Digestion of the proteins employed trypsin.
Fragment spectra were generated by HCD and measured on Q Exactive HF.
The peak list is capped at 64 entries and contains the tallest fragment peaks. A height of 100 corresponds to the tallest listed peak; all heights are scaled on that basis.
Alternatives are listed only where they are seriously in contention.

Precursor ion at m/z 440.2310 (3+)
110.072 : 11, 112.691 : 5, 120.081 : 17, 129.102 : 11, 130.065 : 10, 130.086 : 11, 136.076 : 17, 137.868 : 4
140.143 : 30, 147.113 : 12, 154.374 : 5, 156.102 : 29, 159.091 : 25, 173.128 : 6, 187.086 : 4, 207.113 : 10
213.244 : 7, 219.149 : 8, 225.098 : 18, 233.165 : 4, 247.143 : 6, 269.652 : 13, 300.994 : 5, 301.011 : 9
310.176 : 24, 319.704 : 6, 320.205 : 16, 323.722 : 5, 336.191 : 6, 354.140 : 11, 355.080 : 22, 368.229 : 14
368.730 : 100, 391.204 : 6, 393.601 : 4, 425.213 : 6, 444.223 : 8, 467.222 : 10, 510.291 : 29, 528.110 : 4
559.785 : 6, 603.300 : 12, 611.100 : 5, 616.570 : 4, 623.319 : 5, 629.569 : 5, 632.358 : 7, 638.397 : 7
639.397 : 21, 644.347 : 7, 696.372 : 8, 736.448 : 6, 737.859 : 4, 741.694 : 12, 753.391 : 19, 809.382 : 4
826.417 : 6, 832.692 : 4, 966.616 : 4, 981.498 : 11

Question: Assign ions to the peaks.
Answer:
mz,ion
147.11,y1 +K
310.18,y2 +Y
510.29,y3 +K[Lactyl]
696.37,y4 +W
753.39,y5 +G
981.50,y7 +EV
559.79,y8++ +H
603.30,y9++ +S
467.22,b4
623.32,b6 +VG
809.38,b7 +W
129.10,y1-H2O
130.09,y1-NH3
173.13,a2
354.14,SHE internal
444.22,GWK[Lactyl] internal
110.07,immonium H
136.08,immonium Y
159.09,immonium W

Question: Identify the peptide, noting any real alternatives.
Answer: LSHEVGWK[Lactyl]YK
Certainty: strong, 90%

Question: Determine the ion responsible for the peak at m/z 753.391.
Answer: m/z: 753.391 | Ion: y5 | Description: the last 5 residues (GWKYK), charge 1+

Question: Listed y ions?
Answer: y1, y2, y3, y4, y5, y7, y8 and y9.

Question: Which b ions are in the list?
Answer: b4, b6 and b7.

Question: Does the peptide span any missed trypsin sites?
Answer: None present.